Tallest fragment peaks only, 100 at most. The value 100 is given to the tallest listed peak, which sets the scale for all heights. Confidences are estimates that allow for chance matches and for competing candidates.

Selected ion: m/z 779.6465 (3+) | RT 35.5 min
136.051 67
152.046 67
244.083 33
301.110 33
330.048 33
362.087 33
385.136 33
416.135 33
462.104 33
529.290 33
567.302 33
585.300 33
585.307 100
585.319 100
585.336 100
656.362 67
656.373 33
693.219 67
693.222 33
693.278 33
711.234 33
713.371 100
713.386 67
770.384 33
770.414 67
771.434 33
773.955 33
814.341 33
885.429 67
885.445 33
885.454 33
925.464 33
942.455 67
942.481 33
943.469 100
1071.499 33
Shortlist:
1. ERS[Phospho]EEPDGDGGGEGDGGAGGPQAR, 90%
Mods: phosphorylation on S3
Formula: C86H134N31O44P
Theoretical neutral mass: 2335.8939 Da
Explained intensity: 30%
Bonds covered: 7 of 23
Taxon: Chlamydomonas reinhardtii
Observed mass: 2335.918 Da
Peaks accounted for: 585.307 = y6; 713.371 = y8; 770.384 = y9; 885.429 = y10; 942.455 = y11; 1071.499 = y12; 711.234 = b5; 693.222 = b5-H2O; 773.955 = prec-NH3³⁺; 385.136 = PDGD internal

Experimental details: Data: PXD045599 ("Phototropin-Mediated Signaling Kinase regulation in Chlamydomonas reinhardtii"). The sample analysed here came from Chlamydomonas reinhardtii. For digestion, trypsin was used. Analysis was carried out on TripleTOF 5600.